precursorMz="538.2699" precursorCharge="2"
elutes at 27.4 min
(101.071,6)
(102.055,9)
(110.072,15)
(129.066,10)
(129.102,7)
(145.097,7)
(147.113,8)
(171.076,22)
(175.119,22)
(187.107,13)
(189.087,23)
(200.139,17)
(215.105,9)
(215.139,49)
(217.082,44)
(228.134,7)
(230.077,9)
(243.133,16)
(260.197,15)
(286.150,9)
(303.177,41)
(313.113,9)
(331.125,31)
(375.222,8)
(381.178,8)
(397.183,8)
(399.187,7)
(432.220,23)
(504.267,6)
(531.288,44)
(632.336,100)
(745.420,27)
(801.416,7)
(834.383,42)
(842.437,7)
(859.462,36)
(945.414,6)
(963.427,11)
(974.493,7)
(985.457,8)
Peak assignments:
mz,ion
175.119,y1 +R
303.177,y2 +Q
432.220,y3 +E
531.288,y4 +V
632.336,y5 +T
745.420,y6 +L
859.462,y7 +N
974.493,y8 +D
217.082,b2 +TD
331.125,b3 +N
286.150,y2-NH3
842.437,y7-NH3
313.113,b3-H2O
189.087,a2
200.139,int(NL-CO)
215.139,int(LT)
228.134,int(NL)
230.077,int(DN)
101.071,Q immonium
102.055,E immonium
Ranking:
1) TDNLTVEQR (90%)
Mods: none
Elemental formula: C43H74N14O18
Error: -4.9 ppm
Explained intensity: 69%
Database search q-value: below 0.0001
Stretches of unproven order: none

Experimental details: The specimen is from Drosophila melanogaster. Enzyme used for proteolysis: trypsin. Instrument used: Q Exactive. Fragmentation used: HCD.